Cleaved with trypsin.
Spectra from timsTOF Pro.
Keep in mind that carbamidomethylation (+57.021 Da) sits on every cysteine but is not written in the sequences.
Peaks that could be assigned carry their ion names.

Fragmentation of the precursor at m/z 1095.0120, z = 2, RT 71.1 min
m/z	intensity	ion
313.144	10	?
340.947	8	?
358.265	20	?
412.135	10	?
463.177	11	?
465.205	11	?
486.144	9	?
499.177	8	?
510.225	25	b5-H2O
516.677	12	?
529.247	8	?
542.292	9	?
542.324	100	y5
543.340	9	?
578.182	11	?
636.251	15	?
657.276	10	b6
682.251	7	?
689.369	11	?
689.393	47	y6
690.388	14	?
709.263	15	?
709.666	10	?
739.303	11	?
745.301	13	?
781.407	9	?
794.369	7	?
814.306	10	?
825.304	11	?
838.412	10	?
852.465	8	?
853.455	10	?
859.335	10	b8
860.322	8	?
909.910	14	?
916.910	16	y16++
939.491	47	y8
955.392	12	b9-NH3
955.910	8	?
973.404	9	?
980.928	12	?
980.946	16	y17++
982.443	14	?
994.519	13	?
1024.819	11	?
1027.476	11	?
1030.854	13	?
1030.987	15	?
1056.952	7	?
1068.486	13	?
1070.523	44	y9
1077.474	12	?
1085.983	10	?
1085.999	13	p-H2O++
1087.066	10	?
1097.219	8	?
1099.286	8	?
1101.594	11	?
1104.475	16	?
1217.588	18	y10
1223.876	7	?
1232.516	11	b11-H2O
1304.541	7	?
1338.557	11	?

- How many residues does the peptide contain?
  Residues: 19.

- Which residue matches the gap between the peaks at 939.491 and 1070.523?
  The gap equals 131.032 and corresponds to methionine (M), which has a residue mass of 131.040.

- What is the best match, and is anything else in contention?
  EVQGNESDLFMSYFPQGLK (0.99)

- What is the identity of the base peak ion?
  The peak at m/z 542.324 is y5: the last 5 residues (PQGLK), charge 1+.

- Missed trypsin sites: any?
  Missed cleavages: none.